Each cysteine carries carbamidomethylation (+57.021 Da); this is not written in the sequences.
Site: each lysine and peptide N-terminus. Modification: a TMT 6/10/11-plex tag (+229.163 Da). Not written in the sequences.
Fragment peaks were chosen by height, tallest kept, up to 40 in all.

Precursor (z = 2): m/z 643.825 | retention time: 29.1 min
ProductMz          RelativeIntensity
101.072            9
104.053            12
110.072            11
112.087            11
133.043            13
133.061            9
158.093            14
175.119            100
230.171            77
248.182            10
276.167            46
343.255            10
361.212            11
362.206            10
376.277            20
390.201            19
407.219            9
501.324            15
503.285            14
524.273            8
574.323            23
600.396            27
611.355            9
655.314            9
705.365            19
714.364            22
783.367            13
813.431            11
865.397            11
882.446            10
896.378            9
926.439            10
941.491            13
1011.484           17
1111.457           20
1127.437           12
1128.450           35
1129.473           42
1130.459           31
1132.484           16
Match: MYMQVETR (almost certain)
Modifications: only the fixed ones; Molecular formula: C52[13C]4H92N13[15N]O16S2; Theoretical neutral mass: 1285.6362 Da; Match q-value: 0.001; Measured neutral mass: 1285.635 Da
Matched peaks:
ion	m/z
y1	175.119
intact tag	230.171
y2	276.167
b6	1011.484
y1-NH3	158.093
b4	783.367
imm(M)	104.053
imm(R-NH3)	112.087
b1	361.212
y7	926.439
b5	882.446
b3	655.314
imm(Q)	101.072
b2	524.273
Another precursor seems to contribute: CIAMCMDR/2 at m/z 643.29, with b2 503.285, b3 574.323, b4 705.365, b5 865.397, y7 896.378, b7 1111.457

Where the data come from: Sample from Rattus norvegicus. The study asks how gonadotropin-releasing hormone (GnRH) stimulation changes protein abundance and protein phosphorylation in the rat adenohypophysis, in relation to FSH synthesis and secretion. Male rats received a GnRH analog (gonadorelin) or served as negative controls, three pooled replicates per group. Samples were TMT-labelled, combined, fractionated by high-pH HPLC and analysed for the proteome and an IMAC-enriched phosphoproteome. Conditions of this sample: material: adenohypophysis; multiplexed conditions: negative control and GnRH (gonadorelin) treated. The digesting enzyme was trypsin. The instrument was Q Exactive HF, and the fragmentation method was HCD.